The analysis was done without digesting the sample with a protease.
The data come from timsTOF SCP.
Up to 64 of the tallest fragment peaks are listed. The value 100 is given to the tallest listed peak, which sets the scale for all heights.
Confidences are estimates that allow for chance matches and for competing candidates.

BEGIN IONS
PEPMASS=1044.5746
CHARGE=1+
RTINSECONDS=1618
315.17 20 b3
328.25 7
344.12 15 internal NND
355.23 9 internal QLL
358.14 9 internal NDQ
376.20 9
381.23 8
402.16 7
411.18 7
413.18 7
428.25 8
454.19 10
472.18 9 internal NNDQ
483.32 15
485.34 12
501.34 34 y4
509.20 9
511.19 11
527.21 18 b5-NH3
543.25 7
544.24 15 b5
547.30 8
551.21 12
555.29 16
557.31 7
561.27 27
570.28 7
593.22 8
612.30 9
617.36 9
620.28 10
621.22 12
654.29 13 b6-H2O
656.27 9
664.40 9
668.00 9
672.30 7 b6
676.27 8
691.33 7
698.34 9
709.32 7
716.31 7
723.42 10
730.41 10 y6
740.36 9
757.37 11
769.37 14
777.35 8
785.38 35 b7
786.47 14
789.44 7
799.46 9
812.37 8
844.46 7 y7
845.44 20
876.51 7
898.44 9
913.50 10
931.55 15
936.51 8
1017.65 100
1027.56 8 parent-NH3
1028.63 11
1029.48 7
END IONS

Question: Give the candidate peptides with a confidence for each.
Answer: SLNNDQLLK
Posterior probability: 99%
Competing matches: -

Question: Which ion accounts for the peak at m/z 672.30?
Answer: mz=672.30; ion=b6; description=the first 6 residues (SLNNDQ), charge 1+

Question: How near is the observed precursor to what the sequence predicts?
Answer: The error is +5.9 ppm, given a calculated m/z of 1044.5684.